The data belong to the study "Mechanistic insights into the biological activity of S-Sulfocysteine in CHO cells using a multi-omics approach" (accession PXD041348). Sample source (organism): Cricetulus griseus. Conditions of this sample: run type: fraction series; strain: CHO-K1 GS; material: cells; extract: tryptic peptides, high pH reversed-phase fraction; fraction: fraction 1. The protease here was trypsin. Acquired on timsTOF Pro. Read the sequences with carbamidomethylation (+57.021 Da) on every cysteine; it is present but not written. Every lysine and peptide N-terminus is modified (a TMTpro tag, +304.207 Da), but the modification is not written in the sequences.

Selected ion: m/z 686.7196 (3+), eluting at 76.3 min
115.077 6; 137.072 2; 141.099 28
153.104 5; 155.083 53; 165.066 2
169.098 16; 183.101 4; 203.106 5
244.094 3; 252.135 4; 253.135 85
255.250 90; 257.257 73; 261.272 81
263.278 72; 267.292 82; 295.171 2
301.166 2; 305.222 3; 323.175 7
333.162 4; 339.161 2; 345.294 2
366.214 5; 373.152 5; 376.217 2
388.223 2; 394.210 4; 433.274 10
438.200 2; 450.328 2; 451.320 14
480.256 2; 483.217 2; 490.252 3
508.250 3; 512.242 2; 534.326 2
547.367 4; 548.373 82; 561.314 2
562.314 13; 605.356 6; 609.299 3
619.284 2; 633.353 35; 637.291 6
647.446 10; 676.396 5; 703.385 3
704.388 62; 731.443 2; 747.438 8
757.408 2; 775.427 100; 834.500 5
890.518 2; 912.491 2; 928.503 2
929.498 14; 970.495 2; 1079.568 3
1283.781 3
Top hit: QEAAAPGPAAGGEVPK (0.99)
Calculated mass: 2057.1402 Da
Precursor error: -1.6 ppm
Backbone bonds with an ion: 10 of 15
Organism: Cricetulus griseus
Precursor neutral mass: 2057.137 Da
Termini: one end was not made by the enzyme
Labelled peaks: int. GGE 244.094, int. PGP 252.135, int. PGPAA 394.210, b1 433.274, y1 451.320, int. PAAGGE 483.217, a2 534.326, y2 548.373, b2 562.314, a3 605.356, b3 633.353, y3 647.446, a4 676.396, b4 704.388, b5-H2O 757.408, b5 775.427, y6 890.518, b7 929.498, b9-H2O 1079.568